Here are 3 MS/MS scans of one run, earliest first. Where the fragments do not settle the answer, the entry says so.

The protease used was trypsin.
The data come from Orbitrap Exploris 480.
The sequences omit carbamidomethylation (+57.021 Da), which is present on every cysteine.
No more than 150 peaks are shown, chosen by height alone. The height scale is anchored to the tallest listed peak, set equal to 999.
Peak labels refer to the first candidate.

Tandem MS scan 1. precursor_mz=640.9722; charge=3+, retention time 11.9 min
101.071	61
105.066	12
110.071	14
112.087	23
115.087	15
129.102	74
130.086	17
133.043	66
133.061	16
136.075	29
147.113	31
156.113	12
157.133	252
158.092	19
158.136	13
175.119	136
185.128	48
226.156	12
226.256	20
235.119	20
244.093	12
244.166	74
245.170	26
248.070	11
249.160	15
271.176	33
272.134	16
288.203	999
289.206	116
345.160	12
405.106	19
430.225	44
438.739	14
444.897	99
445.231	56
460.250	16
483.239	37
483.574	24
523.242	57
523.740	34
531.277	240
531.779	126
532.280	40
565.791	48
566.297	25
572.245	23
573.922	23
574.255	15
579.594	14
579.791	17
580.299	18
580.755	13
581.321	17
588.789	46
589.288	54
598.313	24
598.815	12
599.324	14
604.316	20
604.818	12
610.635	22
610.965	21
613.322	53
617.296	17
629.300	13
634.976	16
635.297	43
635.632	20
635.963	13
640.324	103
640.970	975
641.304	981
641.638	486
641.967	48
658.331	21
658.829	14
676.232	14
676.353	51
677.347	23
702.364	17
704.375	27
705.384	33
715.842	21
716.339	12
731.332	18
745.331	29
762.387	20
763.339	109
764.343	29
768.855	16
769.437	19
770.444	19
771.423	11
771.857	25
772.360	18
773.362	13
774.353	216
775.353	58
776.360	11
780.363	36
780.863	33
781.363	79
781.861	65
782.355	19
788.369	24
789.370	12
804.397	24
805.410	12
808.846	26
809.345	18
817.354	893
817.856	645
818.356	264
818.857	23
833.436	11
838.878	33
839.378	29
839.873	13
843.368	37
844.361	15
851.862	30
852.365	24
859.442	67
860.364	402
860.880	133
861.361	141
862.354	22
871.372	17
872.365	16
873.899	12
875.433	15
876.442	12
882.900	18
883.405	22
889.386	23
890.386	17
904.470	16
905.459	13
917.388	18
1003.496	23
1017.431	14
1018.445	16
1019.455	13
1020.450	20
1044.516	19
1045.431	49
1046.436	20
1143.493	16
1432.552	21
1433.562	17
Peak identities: [(101.071, "imm Q"), (112.087, "imm R-NH3"), (133.043, "imm C(cam)"), (136.075, "imm Y"), (157.133, "a2"), (158.092, "y1-NH3"), (158.136, "a2 isotope"), (175.119, "y1"), (185.128, "b2"), (271.176, "y2-NH3"), (272.134, "internal DR"), (288.203, "y2"), (289.206, "y2 isotope"), (345.160, "b3"), (405.106, "internal CED"), (430.225, "y7-NH3 2+"), (438.739, "y7 2+"), (460.250, "y4"), (531.277, "y9 2+"), (531.779, "y9 2+ isotope"), (532.280, "y9 2+ 2nd isotope"), (579.594, "y14 3+"), (579.791, "y10-H2O 2+"), (588.789, "y10 2+"), (589.288, "y10 2+ isotope"), (599.324, "y5-NH3"), (617.296, "y15 3+"), (634.976, "precursor-H2O 3+"), (635.297, "precursor-NH3 3+"), (635.632, "precursor-NH3 3+ isotope"), (635.963, "precursor-NH3 3+ 2nd isotope"), (640.970, "precursor 3+"), (641.304, "precursor 3+ isotope"), (641.638, "precursor 3+ 2nd isotope"), (641.967, "precursor 3+ 3rd isotope"), (658.331, "y11-NH3 2+"), (658.829, "y11-NH3 2+ isotope"), (715.842, "y12-NH3 2+"), (716.339, "y12-NH3 2+ isotope"), (731.332, "b12 2+"), (745.331, "b6"), (762.387, "y6-NH3"), (780.363, "y13-NH3 2+"), (780.863, "y13-NH3 2+ isotope"), (808.846, "b14-NH3 2+"), (809.345, "b14-NH3 2+ isotope"), (817.354, "b14 2+"), (817.856, "b14 2+ isotope"), (818.356, "b14 2+ 2nd isotope"), (818.857, "b14 2+ 3rd isotope"), (859.442, "y7-NH3"), (860.364, "b7"), (861.361, "b7 isotope"), (873.899, "b15 2+"), (889.386, "a8"), (890.386, "a8 isotope"), (917.388, "b8"), (1044.516, "y9-NH3"), (1045.431, "b9"), (1046.436, "b9 isotope")]
Peptide: AICEDRN(+0.98)GQPYRGDLR (very strong)
PTMs: deamidation on N7 | Molecular formula: C78H125N27O28S

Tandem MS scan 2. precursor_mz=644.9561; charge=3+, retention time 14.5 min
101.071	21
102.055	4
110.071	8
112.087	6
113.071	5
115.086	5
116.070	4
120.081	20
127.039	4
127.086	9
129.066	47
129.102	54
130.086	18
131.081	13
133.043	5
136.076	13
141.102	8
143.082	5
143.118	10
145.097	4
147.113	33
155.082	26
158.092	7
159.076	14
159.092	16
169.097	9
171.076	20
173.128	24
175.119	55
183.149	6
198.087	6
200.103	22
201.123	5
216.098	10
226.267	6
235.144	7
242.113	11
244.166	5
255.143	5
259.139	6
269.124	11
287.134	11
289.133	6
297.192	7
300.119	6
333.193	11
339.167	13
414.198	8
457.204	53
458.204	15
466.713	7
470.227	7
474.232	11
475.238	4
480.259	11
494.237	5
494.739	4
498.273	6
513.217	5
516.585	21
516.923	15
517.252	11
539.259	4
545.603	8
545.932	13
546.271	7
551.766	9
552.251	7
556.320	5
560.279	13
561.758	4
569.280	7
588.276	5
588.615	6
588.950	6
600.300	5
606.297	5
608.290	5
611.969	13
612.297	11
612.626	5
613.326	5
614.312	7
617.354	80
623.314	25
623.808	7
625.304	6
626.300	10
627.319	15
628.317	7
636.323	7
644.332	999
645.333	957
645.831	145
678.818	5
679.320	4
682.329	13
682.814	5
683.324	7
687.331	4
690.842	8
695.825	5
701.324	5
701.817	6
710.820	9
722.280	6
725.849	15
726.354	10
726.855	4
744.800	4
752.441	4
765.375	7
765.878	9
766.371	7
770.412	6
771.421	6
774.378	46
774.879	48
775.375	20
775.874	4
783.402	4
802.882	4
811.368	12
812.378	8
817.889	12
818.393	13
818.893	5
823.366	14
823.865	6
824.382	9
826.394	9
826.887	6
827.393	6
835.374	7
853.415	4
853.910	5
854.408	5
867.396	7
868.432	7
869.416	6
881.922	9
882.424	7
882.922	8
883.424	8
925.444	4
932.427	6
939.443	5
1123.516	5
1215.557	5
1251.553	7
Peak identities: [(101.071, "a2"), (102.055, "imm E"), (120.081, "imm F"), (129.066, "b2"), (129.102, "y1-H2O"), (130.086, "y1-NH3"), (147.113, "y1"), (159.092, "imm W"), (198.087, "internal GAS-H2O"), (200.103, "b3"), (216.098, "internal GAS"), (259.139, "a4"), (269.124, "b4-H2O"), (287.134, "b4"), (297.192, "internal PAK"), (333.193, "y2"), (470.227, "y7 2+"), (480.259, "y3"), (552.251, "b11-H2O 2+"), (561.758, "y9-H3PO4 2+"), (611.969, "precursor-H3PO4 3+"), (682.329, "y5"), (725.849, "y12-H3PO4 2+"), (726.354, "y12-H3PO4 2+ isotope"), (726.855, "y12-H3PO4 2+ 2nd isotope"), (774.378, "y13-H3PO4 2+"), (774.879, "y13-H3PO4 2+ isotope"), (775.375, "y13-H3PO4 2+ 2nd isotope"), (775.874, "y13-H3PO4 2+ 3rd isotope"), (811.368, "y6"), (812.378, "y6 isotope"), (817.889, "y14-H3PO4 2+"), (818.393, "y14-H3PO4 2+ isotope"), (818.893, "y14-H3PO4 2+ 2nd isotope"), (823.366, "y13 2+"), (823.865, "y13 2+ isotope"), (826.394, "b9"), (827.393, "b9 isotope"), (853.415, "y15-H3PO4 2+"), (853.910, "y15-H3PO4 2+ isotope"), (854.408, "y15-H3PO4 2+ 2nd isotope"), (881.922, "y16-H3PO4 2+"), (882.424, "y16-H3PO4 2+ isotope"), (882.922, "y16-H3PO4 2+ 2nd isotope"), (883.424, "y16-H3PO4 2+ 3rd isotope"), (939.443, "y7"), (1251.553, "y10-H3PO4")]
Peptide: AGASPAKENS(+79.97)KESDFWK via the M+1 peak (very strong)
PTMs: phosphorylation on S10 | Molecular formula: C81H123N22O31P

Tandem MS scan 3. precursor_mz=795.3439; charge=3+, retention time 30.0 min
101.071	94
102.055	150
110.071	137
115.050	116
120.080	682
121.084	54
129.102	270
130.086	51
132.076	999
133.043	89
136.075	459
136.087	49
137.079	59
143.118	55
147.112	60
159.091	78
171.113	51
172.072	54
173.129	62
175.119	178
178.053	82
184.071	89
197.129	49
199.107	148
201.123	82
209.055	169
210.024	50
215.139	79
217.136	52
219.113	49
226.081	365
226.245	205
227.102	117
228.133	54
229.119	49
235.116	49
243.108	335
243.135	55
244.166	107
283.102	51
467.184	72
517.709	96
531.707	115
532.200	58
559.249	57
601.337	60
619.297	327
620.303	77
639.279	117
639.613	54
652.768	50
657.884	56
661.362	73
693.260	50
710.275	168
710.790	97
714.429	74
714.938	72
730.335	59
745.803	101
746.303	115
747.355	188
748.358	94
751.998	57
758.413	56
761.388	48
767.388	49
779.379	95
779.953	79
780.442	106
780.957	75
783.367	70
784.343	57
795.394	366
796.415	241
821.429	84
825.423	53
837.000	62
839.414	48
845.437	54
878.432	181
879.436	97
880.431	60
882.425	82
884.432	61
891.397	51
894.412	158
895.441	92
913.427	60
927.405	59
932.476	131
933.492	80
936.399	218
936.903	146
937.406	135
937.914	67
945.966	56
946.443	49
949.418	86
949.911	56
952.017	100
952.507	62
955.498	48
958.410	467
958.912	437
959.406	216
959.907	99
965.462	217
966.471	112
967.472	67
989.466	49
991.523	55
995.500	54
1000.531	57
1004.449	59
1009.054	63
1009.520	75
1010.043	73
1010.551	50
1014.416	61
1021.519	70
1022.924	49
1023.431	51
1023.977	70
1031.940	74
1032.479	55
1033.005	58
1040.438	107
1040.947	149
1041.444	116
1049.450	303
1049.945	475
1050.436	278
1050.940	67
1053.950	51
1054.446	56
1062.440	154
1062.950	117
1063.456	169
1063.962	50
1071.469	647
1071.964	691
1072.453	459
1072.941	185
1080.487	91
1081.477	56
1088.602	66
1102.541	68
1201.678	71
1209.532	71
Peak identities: [(101.071, "imm Q"), (102.055, "imm E"), (120.080, "imm F"), (121.084, "imm F isotope"), (133.043, "imm C(cam)"), (175.119, "y1"), (226.081, "b2-NH3"), (243.108, "b2"), (619.297, "y5"), (620.303, "y5 isotope"), (730.335, "y6-NH3"), (747.355, "y6"), (748.358, "y6 isotope"), (958.410, "y16 2+"), (958.912, "y16 2+ isotope"), (959.406, "y16 2+ 2nd isotope"), (959.907, "y16 2+ 3rd isotope"), (965.462, "y8"), (966.471, "y8 isotope"), (967.472, "y8 2nd isotope"), (1014.416, "y17-NH3 2+"), (1022.924, "y17 2+"), (1023.431, "y17 2+ isotope"), (1063.456, "y9-NH3"), (1080.487, "y9"), (1209.532, "y10")]
Peptide: NQPEPTVEEIEDAFQGNLCR plus a calcium ion in place of two protons (+37.947 Da), site not determined (weak)